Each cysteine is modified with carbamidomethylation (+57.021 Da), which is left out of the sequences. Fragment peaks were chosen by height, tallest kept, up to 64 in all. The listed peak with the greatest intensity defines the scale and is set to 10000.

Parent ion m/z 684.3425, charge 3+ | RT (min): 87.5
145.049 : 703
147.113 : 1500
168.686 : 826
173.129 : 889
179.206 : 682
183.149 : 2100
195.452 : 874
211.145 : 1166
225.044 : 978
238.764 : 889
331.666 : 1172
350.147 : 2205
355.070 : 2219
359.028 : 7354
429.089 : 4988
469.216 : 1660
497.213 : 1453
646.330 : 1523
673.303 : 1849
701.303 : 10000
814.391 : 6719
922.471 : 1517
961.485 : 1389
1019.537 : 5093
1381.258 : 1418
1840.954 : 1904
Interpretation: [Gln->pyro-Glu]-QTHFGFLFAPLYHQSFK 0.99
Chemical formula: C102H135N23O23
Calculated monoisotopic mass: 2050.0101 Da
Bonds covered: 8 of 16
Protein: Anthranilate phosphoribosyltransferase (trpD, P56737)
Protein's organism: Helicobacter pylori
Observed mass: 2050.006 Da
Order taken from the database: Q1-H3, G5-F6, F8-A9, L11-Y12, H13-F16
Peaks accounted for: 147.113 = y1; 183.149 = internal-PL-CO; 211.145 = internal-PL; 350.147 = b3; 469.216 = a4; 497.213 = b4; 646.330 = y5; 701.303 = b6; 814.391 = b7; 922.471 = y7; 961.485 = y16-H2O(2+); 1019.537 = y8

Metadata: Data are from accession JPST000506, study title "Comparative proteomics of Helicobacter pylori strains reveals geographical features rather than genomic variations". Conditions of this sample: organism: Helicobacter pylori. For digestion, trypsin was used.